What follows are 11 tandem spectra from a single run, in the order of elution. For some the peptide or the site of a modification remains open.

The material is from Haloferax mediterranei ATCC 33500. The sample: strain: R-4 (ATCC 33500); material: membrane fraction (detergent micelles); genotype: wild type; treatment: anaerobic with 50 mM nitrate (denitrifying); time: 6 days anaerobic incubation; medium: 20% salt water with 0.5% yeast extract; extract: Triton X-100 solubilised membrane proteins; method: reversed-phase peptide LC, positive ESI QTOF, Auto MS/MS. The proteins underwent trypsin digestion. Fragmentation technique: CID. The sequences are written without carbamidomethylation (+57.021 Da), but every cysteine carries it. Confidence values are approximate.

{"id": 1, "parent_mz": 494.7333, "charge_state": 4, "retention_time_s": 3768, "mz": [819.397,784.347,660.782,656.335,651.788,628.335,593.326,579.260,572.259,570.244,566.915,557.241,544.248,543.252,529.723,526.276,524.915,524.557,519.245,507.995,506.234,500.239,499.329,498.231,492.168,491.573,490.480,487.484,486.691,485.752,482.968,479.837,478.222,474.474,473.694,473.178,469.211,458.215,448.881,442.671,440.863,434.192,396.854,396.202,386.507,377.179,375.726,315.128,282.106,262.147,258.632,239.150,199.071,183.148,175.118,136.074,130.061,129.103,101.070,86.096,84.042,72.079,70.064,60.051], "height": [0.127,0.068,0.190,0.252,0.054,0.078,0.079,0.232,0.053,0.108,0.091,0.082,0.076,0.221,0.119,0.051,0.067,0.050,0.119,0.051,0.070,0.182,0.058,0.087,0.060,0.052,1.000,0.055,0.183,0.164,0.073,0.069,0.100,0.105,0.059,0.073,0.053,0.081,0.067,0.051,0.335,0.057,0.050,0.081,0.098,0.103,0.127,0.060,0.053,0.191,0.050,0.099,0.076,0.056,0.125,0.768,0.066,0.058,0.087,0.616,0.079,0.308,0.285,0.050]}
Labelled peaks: 175.12 [y(1) +R]; 262.15 [y(2) +S]; 377.18 [y(3) +D]; 478.22 [y(4) +T]; 473.18 [y(8)++]; 529.72 [y(9)++ +L]; 579.26 [y(10)++ +V]; 660.78 [y(11)++ +Y]; 543.25 [b(5)]; 656.34 [b(6) +L]; 819.40 [b(7) +Y]; 570.24 [y(10)-H2O++]; 651.79 [y(11)-H2O++]; 239.15 [b(2)-NH3]; 469.21 [b(4)-NH3]; 628.34 [a(6)]; 490.48 [precursor-NH3++++]; 72.08 [imm V]; 86.10 [imm L/I]; 101.07 [imm Q]; 136.07 [imm Y]
Interpretation: VRDDGLYVLDVSQTDSR and a calcium ion in place of two protons (+37.947 Da), position not fixed by the fragments (confidence 90%)
Source protein: Small ribosomal subunit protein uS2 (rps2P, I3R899); Taxon: Haloferax mediterranei

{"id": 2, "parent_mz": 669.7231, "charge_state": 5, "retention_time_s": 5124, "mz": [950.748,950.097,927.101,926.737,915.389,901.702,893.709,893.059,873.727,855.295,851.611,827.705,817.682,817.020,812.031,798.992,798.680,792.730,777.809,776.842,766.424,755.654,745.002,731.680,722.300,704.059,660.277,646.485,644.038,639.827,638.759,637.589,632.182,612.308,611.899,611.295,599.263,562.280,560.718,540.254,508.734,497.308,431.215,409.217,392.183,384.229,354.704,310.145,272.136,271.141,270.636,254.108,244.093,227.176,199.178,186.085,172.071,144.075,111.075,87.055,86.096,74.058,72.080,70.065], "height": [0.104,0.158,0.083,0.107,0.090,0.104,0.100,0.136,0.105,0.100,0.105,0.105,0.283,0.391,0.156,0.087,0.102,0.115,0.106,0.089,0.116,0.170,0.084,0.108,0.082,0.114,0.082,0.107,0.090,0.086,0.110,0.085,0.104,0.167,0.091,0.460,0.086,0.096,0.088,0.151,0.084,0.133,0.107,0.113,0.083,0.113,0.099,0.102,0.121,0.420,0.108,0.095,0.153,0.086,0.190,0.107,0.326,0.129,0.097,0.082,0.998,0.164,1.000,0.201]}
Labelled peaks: 409.22 [y(3) +AYR]; 540.25 [y(4) +M]; 270.64 [y(4)++]; 611.30 [y(5) +A]; 722.30 [y(20)+++]; 817.02 [y(23)+++ +GQV]; 873.73 [y(25)+++ +GL]; 950.10 [y(28)+++ +ATG]; 172.07 [b(2) +NG]; 271.14 [b(3) +V]; 384.23 [b(4) +I]; 497.31 [b(5) +L]; 766.42 [b(9)-NH3]; 87.06 [a(1)]; 144.08 [a(2)]; 186.09 [GQ internal]; 199.18 [IL-CO internal]; 227.18 [IL internal]; 72.08 [imm V]; 86.10 [imm L/I]
Interpretation: NGVILATGGLGQVYDHTTNAVANTGDGVAMAYR with a potassium ion in place of a proton (+37.956 Da); the site is not settled (confidence 40%)

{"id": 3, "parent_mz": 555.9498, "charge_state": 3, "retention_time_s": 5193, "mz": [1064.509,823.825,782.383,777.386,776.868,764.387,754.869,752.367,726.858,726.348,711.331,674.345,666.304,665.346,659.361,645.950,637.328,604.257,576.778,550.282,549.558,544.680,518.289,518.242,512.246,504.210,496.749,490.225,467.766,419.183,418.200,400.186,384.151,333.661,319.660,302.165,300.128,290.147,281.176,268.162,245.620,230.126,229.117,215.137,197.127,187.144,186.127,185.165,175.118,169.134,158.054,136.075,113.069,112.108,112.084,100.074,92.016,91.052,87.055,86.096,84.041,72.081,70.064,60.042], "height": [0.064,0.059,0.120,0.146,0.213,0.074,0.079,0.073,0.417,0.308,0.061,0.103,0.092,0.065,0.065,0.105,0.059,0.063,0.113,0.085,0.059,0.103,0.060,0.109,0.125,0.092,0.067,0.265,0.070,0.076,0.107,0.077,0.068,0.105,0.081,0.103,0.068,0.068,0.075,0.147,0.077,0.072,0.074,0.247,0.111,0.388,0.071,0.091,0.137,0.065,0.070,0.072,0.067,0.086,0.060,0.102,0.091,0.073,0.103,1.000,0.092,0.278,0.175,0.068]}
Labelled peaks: 175.12 [y(1) +R]; 290.15 [y(2) +D]; 419.18 [y(3) +E]; 490.23 [y(4) +A]; 245.62 [y(4)++]; 674.35 [y(6) +AL]; 576.78 [y(10)++]; 726.35 [y(13)++ +AEV]; 776.87 [y(14)++ +T]; 215.14 [b(2) +LT]; 764.39 [b(7)]; 197.13 [b(2)-H2O]; 268.16 [b(3)-H2O]; 187.14 [a(2)]; 550.28 [precursor-NH3+++]; 229.12 [EV internal]; 72.08 [imm V]; 86.10 [imm L/I]
Interpretation: LTAEVEVVEALAEDR, carrying a sodium ion in place of a proton (+21.982 Da) at an undetermined site (confidence 90%)

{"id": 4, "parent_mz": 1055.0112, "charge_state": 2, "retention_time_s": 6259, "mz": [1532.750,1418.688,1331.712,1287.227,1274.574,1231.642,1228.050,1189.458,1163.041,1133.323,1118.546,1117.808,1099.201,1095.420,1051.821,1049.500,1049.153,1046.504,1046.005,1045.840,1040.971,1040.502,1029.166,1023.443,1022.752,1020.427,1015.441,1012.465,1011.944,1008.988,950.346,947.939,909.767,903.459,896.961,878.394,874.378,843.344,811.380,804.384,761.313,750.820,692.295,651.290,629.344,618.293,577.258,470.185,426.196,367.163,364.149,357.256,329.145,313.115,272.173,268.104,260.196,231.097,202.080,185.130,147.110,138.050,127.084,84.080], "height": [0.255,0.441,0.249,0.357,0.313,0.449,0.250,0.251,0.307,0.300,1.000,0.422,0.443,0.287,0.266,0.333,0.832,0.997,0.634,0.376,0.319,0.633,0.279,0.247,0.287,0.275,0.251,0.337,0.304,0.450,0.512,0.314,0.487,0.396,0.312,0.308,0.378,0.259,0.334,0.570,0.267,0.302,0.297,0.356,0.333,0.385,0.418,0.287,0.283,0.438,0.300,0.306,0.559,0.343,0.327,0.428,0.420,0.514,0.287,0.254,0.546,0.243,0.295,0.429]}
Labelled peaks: 147.11 [y(1) +K]; 260.20 [y(2) +L]; 804.38 [y(6)]; 903.46 [y(7) +V]; 1118.55 [y(9) +NT]; 1231.64 [y(10) +L]; 1532.75 [y(13) +DSV]; 329.15 [b(3) +VN[Deamidated]N]; 577.26 [b(5) +TF]; 692.30 [b(6) +D]; 878.39 [b(8) +SV]; 761.31 [b(7)-H2O]; 1046.01 [precursor-H2O++]; 1046.50 [precursor-NH3++]; 364.15 [TFD internal]; 84.08 [imm K-NH3]
Interpretation: VN[Deamidated]NTFDSVLNTVWEDNLK (confidence 60%); alternatively VNN[Deamidated]TFDSVLNTVWEDNLK (confidence 40%)
The peaks do not settle the modification site.
Source protein: A-type ATP synthase subunit E (atpE, I3R1C8); Taxon: Haloferax mediterranei

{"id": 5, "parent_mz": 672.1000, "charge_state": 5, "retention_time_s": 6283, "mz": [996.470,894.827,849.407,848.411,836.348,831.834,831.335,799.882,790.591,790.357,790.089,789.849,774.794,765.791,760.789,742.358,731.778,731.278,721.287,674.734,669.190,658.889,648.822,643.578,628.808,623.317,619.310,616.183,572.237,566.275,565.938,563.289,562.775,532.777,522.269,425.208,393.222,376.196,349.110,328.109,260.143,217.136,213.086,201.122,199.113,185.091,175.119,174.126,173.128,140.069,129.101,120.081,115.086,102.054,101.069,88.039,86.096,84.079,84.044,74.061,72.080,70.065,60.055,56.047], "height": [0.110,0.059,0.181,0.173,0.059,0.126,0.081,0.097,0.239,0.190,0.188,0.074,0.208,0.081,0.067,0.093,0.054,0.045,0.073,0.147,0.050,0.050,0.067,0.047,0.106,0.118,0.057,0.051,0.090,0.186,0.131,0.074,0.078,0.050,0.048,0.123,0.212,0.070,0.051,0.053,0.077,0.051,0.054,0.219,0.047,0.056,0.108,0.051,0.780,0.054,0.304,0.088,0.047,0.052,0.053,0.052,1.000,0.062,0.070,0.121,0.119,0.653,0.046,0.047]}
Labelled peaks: 175.12 [y(1) +R]; 393.22 [y(3) +AF]; 522.27 [y(4) +E]; 623.32 [y(5) +T]; 849.41 [y(7) +PE]; 425.21 [y(7)++]; 996.47 [y(8) +F]; 742.36 [y(12)++]; 799.88 [y(13)++ +D]; 848.41 [y(14)++ +P]; 565.94 [y(14)+++]; 201.12 [b(2) +TV]; 376.20 [y(3)-NH3]; 619.31 [y(10)-H2O++]; 74.06 [a(1)]; 173.13 [a(2)]; 185.09 [PD-CO internal]; 213.09 [PD internal]; 260.14 [MK internal]; 572.24 [PDDIM internal]; 70.07 [imm P]; 72.08 [imm V]; 84.04 [imm E-H2O]; 84.08 [imm K-NH3]; 86.10 [imm L/I]; 88.04 [imm D]; 101.07 [imm Q]; 102.05 [imm E]; 120.08 [imm F]; 566.28 [y(14)+++ 13C]
Interpretation: TVPFNTDQFDESEIPDDIMKFPETEAFR, carrying a calcium ion in place of two protons (+37.947 Da) at an undetermined site (confidence 40%)

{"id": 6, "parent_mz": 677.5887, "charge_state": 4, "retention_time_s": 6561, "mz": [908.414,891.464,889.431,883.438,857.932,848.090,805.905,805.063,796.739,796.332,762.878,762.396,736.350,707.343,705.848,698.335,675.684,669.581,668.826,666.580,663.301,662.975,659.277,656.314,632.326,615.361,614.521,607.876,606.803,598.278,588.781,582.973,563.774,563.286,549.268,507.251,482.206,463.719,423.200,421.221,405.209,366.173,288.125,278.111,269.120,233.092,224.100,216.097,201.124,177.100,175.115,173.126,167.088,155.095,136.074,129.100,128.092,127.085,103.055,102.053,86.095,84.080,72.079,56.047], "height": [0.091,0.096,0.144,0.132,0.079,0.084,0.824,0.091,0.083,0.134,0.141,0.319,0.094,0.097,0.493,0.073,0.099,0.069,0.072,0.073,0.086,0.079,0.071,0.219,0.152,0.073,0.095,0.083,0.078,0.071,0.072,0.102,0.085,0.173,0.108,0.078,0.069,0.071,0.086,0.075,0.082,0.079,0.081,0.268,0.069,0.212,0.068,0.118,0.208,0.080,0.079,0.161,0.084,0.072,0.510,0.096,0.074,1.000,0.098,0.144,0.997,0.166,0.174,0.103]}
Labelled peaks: 889.43 [y(7)]; 563.29 [y(9)++ +HV]; 656.31 [y(11)++ +GE]; 705.85 [y(12)++ +V]; 762.40 [y(13)++ +I]; 805.91 [y(14)++ +S]; 891.46 [y(15)++ +K[Carbamyl]]; 632.33 [y(16)+++ +L]; 278.11 [b(2) +YN]; 549.27 [b(9)++]; 908.41 [b(8)-H2O]; 201.12 [SI internal]; 216.10 [NT internal]; 423.20 [VGEH internal]; 72.08 [imm V]; 86.10 [imm L/I]; 136.07 [imm Y]
Interpretation: YNTFASELK[Carbamyl]SIVGEHVDVEELER (confidence 40%)

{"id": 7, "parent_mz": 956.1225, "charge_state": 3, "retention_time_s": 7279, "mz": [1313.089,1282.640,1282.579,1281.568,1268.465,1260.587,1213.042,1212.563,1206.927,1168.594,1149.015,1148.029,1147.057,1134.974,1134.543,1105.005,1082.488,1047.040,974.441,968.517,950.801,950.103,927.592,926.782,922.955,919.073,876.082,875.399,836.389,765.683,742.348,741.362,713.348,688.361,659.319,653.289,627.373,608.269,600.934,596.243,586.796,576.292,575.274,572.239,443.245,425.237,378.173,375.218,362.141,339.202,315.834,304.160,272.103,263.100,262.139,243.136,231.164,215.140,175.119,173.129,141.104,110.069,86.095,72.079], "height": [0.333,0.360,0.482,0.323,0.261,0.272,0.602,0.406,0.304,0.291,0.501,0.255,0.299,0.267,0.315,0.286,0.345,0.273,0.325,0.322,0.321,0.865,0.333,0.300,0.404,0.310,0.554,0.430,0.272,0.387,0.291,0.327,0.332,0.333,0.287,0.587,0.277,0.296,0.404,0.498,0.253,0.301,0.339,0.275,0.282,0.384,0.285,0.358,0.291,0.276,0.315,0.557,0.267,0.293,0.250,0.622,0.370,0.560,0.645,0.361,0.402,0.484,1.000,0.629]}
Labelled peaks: 175.12 [y(1) +R]; 304.16 [y(2) +E]; 575.27 [y(5) +AAE]; 688.36 [y(6) +L]; 1148.03 [y(20)++]; 1212.56 [y(21)++ +E]; 875.40 [y(23)+++ +TV]; 243.14 [b(2) +LE]; 443.25 [b(4) +TV]; 659.32 [b(6) +ES]; 596.24 [b(10)++]; 974.44 [y(17)-H2O++]; 425.24 [b(4)-H2O]; 215.14 [a(2)]; 950.10 [precursor-H2O+++]; 72.08 [imm V]; 86.10 [imm L/I]; 110.07 [imm H]
Interpretation: LETVESELHDIAVEEGEFLLAAEER plus a calcium ion in place of two protons (+37.947 Da), site not determined (confidence 40%)

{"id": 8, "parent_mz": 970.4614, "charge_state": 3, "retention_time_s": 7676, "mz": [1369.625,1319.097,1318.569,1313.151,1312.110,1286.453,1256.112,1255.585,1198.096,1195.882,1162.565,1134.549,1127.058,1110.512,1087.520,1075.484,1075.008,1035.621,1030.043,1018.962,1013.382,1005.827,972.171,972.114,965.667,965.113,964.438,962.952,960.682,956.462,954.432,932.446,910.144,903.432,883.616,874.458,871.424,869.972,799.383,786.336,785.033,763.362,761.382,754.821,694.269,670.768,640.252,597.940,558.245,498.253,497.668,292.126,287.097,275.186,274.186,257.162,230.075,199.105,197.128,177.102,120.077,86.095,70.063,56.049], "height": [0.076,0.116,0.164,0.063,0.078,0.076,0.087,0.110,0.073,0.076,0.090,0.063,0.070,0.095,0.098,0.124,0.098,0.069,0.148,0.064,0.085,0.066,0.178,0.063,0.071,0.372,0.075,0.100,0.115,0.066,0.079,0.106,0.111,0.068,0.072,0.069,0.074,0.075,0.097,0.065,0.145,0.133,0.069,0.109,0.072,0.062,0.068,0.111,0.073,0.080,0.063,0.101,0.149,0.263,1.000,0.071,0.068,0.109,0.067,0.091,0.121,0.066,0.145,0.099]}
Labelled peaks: 274.19 [y(2) +VR]; 761.38 [y(7)]; 874.46 [y(8) +L]; 954.43 [y(18)++]; 1127.06 [y(21)++ +FVV]; 1162.57 [y(22)++ +A]; 1198.10 [y(23)++ +A]; 1255.59 [y(24)++ +D]; 932.45 [y(27)+++ +GDI]; 287.10 [b(3) +NGD]; 903.43 [b(9)]; 257.16 [y(2)-NH3]; 640.25 [b(7)-NH3]; 786.34 [b(8)-H2O]; 964.44 [precursor-H2O+++]; 70.06 [imm P]; 86.10 [imm L/I]
Interpretation: NGDIDAAFVVGGWPVGAIEELAATEDVR with a calcium ion in place of two protons (+37.947 Da) (unlocalised) (confidence 40%)

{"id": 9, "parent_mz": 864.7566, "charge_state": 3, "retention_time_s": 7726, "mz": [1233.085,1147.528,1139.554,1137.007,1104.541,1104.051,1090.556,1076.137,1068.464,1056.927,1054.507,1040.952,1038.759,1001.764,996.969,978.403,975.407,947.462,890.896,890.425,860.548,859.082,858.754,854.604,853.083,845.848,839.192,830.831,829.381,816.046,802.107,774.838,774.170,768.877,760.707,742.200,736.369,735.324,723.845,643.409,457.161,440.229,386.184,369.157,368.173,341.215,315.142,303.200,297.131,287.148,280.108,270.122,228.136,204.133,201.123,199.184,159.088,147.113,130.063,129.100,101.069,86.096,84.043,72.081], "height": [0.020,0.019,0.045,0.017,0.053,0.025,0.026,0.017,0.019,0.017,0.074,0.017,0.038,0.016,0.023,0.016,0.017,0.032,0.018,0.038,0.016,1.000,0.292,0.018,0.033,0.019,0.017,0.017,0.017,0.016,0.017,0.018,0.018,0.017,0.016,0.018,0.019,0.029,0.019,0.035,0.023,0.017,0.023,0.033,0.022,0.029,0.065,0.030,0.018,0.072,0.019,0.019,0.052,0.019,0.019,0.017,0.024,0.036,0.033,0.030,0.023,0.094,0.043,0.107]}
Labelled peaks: 147.11 [y(1) +K]; 204.13 [y(2) +G]; 303.20 [y(3) +V]; 643.41 [y(6) +VQL]; 768.88 [y(13)++]; 890.90 [y(15)++ +DE]; 947.46 [y(16)++ +L]; 996.97 [y(17)++ +V]; 1054.51 [y(18)++ +D]; 1104.05 [y(19)++ +V]; 1139.55 [y(20)++ +A]; 315.14 [b(2) +QW]; 386.18 [b(3) +A]; 297.13 [b(2)-H2O]; 368.17 [b(3)-H2O]; 369.16 [b(3)-NH3]; 101.07 [a(1)]; 287.15 [a(2)]; 858.75 [precursor-H2O+++]; 859.08 [precursor-NH3+++]; 341.22 [IVQ internal]; 72.08 [imm V]; 84.04 [imm E-H2O]; 86.10 [imm L/I]
Interpretation: QWAVDVLDEENELQEIVQLVGK plus a calcium ion in place of two protons (+37.947 Da), site not determined (confidence 40%)

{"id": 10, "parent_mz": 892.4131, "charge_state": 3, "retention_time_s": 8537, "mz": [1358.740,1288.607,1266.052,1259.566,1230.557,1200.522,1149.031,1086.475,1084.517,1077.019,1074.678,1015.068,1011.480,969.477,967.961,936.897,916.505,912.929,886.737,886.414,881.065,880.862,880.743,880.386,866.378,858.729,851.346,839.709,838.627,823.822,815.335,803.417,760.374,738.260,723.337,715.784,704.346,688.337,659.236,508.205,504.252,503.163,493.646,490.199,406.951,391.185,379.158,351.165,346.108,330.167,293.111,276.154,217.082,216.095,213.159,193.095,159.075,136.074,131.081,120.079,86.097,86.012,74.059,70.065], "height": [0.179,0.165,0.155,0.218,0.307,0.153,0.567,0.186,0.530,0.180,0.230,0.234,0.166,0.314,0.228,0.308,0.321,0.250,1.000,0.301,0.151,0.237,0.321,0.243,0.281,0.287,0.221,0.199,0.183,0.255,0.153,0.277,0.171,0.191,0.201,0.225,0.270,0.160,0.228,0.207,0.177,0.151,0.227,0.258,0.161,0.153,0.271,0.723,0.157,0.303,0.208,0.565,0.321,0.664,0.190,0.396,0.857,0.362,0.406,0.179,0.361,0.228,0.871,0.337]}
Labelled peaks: 74.06 [y(1)++ +K]; 276.15 [y(2) +E]; 391.19 [y(3) +D]; 704.35 [y(6) +EAL]; 803.42 [y(7) +V]; 916.51 [y(8) +I]; 1358.74 [y(12)]; 912.93 [y(16)++]; 969.48 [y(17)++ +L]; 1084.52 [y(19)++ +DD]; 1149.03 [y(20)++ +E]; 1230.56 [y(21)++ +Y]; 858.73 [y(23)+++ +GG]; 159.08 [b(2) +TG]; 216.10 [b(3) +G]; 379.16 [b(4) +Y]; 508.21 [b(5) +E]; 738.26 [b(7) +DD]; 851.35 [b(8) +L]; 490.20 [b(5)-H2O]; 131.08 [a(2)]; 351.17 [a(4)]; 886.41 [precursor-H2O+++]; 886.74 [precursor-NH3+++]; 213.16 [IV internal]; 217.08 [SE internal]; 293.11 [YE internal]; 330.17 [ISE internal]; 86.10 [imm L/I]; 136.07 [imm Y]
Interpretation: TGGYEDDLDVVDISELIVEALDEK, carrying a calcium ion in place of two protons (+37.947 Da) at an undetermined site (confidence 90%)
Source protein: 4Fe-4S dicluster domain-containing protein (hdrD, I3R150); Taxon: Haloferax mediterranei

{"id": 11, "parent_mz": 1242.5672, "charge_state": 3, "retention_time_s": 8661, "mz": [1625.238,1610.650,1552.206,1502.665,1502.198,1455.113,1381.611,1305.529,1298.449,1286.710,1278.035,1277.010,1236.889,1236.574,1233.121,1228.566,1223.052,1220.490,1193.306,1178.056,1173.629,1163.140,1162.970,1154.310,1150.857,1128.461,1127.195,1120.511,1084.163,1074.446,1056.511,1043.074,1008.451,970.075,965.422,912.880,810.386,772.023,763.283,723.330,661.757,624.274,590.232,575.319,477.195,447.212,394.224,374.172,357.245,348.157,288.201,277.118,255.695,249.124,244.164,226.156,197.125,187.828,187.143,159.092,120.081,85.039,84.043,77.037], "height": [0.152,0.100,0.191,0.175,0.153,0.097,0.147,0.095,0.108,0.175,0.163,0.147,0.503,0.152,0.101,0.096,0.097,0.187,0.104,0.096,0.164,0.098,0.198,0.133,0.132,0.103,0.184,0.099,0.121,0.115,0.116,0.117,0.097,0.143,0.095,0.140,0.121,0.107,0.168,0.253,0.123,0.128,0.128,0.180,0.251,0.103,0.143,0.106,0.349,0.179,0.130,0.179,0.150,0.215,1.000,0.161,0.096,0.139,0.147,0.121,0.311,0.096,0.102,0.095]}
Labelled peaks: none made
Interpretation: no peptide assigned